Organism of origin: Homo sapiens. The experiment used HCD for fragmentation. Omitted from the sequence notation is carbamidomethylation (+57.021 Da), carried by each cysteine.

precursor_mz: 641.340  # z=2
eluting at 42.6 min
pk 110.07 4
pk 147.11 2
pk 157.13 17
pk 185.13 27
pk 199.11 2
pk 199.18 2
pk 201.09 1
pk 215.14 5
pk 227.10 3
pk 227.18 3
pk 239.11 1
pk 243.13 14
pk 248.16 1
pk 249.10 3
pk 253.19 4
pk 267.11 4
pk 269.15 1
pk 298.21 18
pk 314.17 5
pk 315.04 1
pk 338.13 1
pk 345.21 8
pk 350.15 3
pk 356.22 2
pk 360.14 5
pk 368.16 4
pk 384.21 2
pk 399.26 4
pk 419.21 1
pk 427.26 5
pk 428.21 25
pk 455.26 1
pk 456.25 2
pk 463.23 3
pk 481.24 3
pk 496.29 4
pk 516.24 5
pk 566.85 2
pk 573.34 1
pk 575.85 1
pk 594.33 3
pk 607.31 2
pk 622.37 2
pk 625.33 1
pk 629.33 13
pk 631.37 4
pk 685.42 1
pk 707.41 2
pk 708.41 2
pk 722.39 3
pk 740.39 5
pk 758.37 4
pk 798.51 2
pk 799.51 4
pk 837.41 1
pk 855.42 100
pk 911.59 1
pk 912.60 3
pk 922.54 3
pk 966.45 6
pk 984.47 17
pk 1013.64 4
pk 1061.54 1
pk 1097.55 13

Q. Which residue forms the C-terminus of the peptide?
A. Aspartate, D.

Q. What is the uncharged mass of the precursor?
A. With 1.00728 as the proton mass, (m/z − 1.00728) × 2 = 1280.665 Da.

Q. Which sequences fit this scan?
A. {"ALLEPELRPED": "firm, 99%"}

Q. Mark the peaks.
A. y7 at 855.42, b2 at 185.13, y7^2 at 428.21, b3 at 298.21, y8 at 984.47, a2 at 157.13, LE internal at 243.13, y9 at 1097.55, y5 at 629.33, y8-H2O at 966.45, LE-CO internal at 215.14, b4 at 427.26, y4 at 516.24, y3 at 360.14, y6 at 758.37, a4 at 399.26, PELR internal at 496.29, EP internal at 227.10, PELRPE internal at 722.39, LL internal at 227.18, b8 at 922.54, LLE internal at 356.22, LL-CO internal at 199.18, EP-CO internal at 199.11, y7-H2O^2 at 419.21, y7-H2O at 837.41